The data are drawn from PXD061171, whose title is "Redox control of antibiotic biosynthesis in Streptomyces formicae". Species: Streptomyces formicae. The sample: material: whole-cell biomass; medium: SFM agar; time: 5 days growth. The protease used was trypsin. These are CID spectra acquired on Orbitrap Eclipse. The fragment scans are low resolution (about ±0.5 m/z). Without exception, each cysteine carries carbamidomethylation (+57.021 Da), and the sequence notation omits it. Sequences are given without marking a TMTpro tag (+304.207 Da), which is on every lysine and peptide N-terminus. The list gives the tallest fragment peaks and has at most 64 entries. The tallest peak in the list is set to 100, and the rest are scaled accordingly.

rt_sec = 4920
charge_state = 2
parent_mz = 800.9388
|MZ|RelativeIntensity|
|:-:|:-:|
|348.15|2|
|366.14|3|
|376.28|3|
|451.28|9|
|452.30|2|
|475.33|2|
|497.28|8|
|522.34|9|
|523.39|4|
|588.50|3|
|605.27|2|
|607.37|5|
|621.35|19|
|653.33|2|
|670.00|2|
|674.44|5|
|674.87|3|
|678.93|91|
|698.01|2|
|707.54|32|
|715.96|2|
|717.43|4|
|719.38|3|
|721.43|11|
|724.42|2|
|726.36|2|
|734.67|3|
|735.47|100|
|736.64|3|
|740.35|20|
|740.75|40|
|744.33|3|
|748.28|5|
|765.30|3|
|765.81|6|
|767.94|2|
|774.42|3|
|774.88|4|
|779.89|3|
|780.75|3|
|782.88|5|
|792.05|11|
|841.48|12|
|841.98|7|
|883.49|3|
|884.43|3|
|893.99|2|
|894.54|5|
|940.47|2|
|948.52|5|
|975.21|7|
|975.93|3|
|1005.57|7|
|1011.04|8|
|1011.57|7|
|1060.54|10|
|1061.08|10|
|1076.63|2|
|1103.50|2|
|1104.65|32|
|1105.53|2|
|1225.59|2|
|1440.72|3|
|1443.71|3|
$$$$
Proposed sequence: AVLECAGVHDIL (confidence 0.99)
Calculated mass: 1599.8615 Da | Precursor mass error: +1.0 ppm
Fragment annotation:
- 497.28: y4
- 653.33: y6
- 724.42: y7
- 1225.59: y11
- 376.28: b1
- 475.33: b2
- 588.50: b3
- 717.43: b4
- 948.52: b6
- 1005.57: b7
- 1104.65: b8
- 621.35: b9++
- 678.93: b10++
- 735.47: b11++
- 348.15: a1
- 1076.63: a8
- 792.05: precursor-H2O++
- 1105.53: b8 iso1